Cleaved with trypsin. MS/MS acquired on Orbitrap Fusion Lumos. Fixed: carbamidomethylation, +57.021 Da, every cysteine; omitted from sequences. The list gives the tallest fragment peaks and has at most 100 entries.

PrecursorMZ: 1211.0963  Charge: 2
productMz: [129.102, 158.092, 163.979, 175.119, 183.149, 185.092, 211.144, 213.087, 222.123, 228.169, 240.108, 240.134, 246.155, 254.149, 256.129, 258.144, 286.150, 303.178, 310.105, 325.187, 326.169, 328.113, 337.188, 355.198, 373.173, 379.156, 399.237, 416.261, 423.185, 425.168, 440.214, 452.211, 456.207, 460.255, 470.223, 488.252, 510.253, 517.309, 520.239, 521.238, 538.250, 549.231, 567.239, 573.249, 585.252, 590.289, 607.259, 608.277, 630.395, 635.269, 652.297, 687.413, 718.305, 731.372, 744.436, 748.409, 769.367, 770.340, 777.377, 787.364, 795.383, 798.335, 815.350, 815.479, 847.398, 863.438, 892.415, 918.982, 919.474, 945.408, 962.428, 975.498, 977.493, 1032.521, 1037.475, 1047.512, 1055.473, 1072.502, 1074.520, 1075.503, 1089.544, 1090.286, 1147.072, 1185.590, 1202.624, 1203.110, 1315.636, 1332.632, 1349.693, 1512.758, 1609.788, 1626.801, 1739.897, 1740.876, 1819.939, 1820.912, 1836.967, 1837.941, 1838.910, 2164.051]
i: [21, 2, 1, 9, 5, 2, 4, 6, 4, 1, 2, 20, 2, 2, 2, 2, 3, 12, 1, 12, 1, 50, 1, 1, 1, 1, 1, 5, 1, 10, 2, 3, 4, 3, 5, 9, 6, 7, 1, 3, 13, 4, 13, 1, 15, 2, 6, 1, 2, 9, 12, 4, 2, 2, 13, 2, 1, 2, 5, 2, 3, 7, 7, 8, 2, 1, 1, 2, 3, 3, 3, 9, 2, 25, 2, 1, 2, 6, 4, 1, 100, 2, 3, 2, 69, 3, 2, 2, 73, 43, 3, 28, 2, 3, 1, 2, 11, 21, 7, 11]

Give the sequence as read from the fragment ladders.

The precursor m/z of 1211.0963 at charge 2+ translates to a neutral mass of 2420.178 Da.

y series | from C-terminus | start H2O + H+ (19.018):
y1 175.119: +156.101 = R
y2 246.155: +71.036 = A
y3 303.178: +57.023 = G
y4 416.261: +113.083 = L/I
y5 517.309: +101.048 = T
y6 630.395: +113.086 = L/I
y7 687.413: +57.018 = G
y8 744.436: +57.023 = G
y9 815.479: +71.043 = A
y10 975.498: +160.019 = C(+57.02)
y11 1032.521: +57.023 = G
y12 1089.544: +57.023 = G
y13 1202.624: +113.080 = L/I
y14 1349.693: +147.069 = F
y15 1512.758: +163.065 = Y
y16 1626.801: +114.043 = N
y17 1739.897: +113.096 = L/I
y? 2164.051: +424.154 = an unassigned stretch
Gap between the last y ion and the whole peptide (MH+): 257.13 = a gap that could be A + W, or E + K, or R + T

The b series is read from the N-terminus and starts from a proton (1.007):
b2 258.144: +257.137 = a gap that could be E + K, or R + T
b3 355.198: +97.054 = P
b4 470.223: +115.025 = D
b5 585.252: +115.029 = D
b7 795.383: +210.131 = a gap that could be L/I + P
b9 1072.502: +277.119 = a gap that could be N + Y

Between the cleavages of b 585.252 and y 1739.897, by the precursor mass: 97.04 = P

Result: <257.137>PDDPLNYFLGGCAGGLTLGAR, incomplete where a mass is shown. Each L may be isoleucine.

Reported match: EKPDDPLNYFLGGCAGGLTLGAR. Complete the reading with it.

The gap of 257.137 is EK, calculated 257.138.
The whole peptide comes to 2420.179 Da, against 2420.178 measured.

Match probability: 99%
Labelled peaks:
m/z 158.092: y(1)-NH3
m/z 175.119: y(1)
m/z 183.149: internal PL-CO
m/z 185.092: internal PD-CO
m/z 211.144: internal PL
m/z 213.087: internal PD
m/z 240.134: b(2)-H2O
m/z 246.155: y(2)
m/z 258.144: b(2)
m/z 286.150: y(3)-NH3
m/z 303.178: y(3)
m/z 325.187: internal PLN
m/z 326.169: internal DPL
m/z 328.113: internal PDD
m/z 337.188: b(3)-H2O
m/z 355.198: b(3)
m/z 399.237: y(4)-NH3
m/z 416.261: y(4)
m/z 425.168: internal PDDP
m/z 440.214: internal DPLN
m/z 452.211: b(4)-H2O
m/z 456.207: internal KPDD
m/z 470.223: b(4)
m/z 488.252: internal PLNY
m/z 517.309: y(5)
m/z 538.250: internal PDDPL
m/z 567.239: b(5)-H2O
m/z 585.252: b(5)
m/z 630.395: y(6)
m/z 652.297: internal PDDPLN
m/z 687.413: y(7)
m/z 744.436: y(8)
m/z 777.377: b(7)-H2O
m/z 795.383: b(7)
m/z 815.479: y(9)
m/z 892.415: b(8)-NH3
m/z 918.982: y(18) 2+
m/z 975.498: y(10)
m/z 1032.521: y(11)
m/z 1055.473: b(9)-NH3
m/z 1072.502: b(9)
m/z 1089.544: y(12)
m/z 1185.590: y(13)-NH3
m/z 1202.624: y(13)
m/z 1315.636: b(11)-NH3
m/z 1332.632: b(11)
m/z 1349.693: y(14)
m/z 1512.758: y(15)
m/z 1609.788: y(16)-NH3
m/z 1626.801: y(16)
m/z 1739.897: y(17)
m/z 1819.939: y(18)-NH3
m/z 2164.051: y(21)